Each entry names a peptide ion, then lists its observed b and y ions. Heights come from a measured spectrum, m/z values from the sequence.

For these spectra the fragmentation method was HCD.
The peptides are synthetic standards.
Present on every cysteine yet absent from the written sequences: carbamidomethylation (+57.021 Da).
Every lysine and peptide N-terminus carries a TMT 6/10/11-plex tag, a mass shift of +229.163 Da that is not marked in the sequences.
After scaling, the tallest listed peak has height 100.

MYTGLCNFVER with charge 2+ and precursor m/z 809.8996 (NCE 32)
175.119, int 100 [y1]
304.162, int 11 [y2]
361.211, int 81 [b1]
403.230, int 7 [y3]
524.274, int 45 [b2]
550.298, int 11 [y4]
625.322, int 29 [b3]
664.341, int 8 [y5]
682.343, int 34 [b4]
795.427, int 53 [b5]
824.372, int 12 [y6]
937.456, int 7 [y7]
955.458, int 26 [b6]
994.477, int 31 [y8]
1069.501, int 51 [b7]
1095.525, int 49 [y9]
1216.569, int 29 [b8]
1258.589, int 68 [y10]
1315.638, int 14 [b9]
1444.680, int 32 [b10]

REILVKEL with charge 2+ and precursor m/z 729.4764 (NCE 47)
386.271, int 100 [b1]
515.314, int 59 [b2]
618.402, int 37 [y3]
628.398, int 24 [b3]
717.471, int 66 [y4]
741.482, int 37 [b4]
830.555, int 37 [y5]
840.550, int 37 [b5]

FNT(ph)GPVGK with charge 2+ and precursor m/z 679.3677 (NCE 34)
376.276, int 19 [y1]
377.239, int 24 [b1]
433.297, int 29 [y2]
491.282, int 23 [b2]
532.366, int 3 [y3]
629.418, int 25 [y4]
672.296, int 3 [b3]
686.440, int 100 [y5]
729.317, int 2 [b4]
925.438, int 2 [b6]
981.497, int 1 [y7]
982.460, int 1 [b7]

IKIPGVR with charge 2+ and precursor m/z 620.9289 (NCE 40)
175.119, int 100 [y1]
274.187, int 3 [y2]
331.209, int 4 [y3]
343.254, int 29 [b1]
428.262, int 60 [y4]
449.805, int 6 [y6²⁺]
484.339, int 32 [b5²⁺]
533.873, int 17 [b6²⁺]
541.346, int 19 [y5]
700.512, int 63 [b2]
813.596, int 36 [b3]
898.604, int 28 [y6]
967.670, int 16 [b5]

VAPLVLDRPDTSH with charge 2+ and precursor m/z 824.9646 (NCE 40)
156.077, int 43 [y1]
243.109, int 11 [y2]
329.239, int 100 [b1]
344.156, int 6 [y3]
400.276, int 56 [b2]
459.183, int 2 [y4]
497.328, int 6 [b3]
547.350, int 4 [b8²⁺]
556.236, int 16 [y5]
610.413, int 25 [b4]
653.390, int 16 [b10²⁺]
703.914, int 2 [b11²⁺]
709.481, int 18 [b5]
712.337, int 21 [y6]
822.565, int 4 [b6]
827.364, int 2 [y7]
937.592, int 8 [b7]
940.448, int 4 [y8]
1039.517, int 2 [y9]
1152.601, int 1 [y10]
1249.654, int 11 [y11]
1320.691, int 7 [y12]

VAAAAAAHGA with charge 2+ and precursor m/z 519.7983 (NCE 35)
284.135, int 55 [y3]
329.239, int 12 [b1]
355.172, int 7 [y4]
400.276, int 9 [b2]
426.210, int 3 [y5]
446.764, int 20 [b8²⁺]
471.313, int 12 [b3]
475.274, int 19 [b9²⁺]
542.350, int 24 [b4]
613.387, int 51 [b5]
684.424, int 87 [b6]
755.461, int 100 [b7]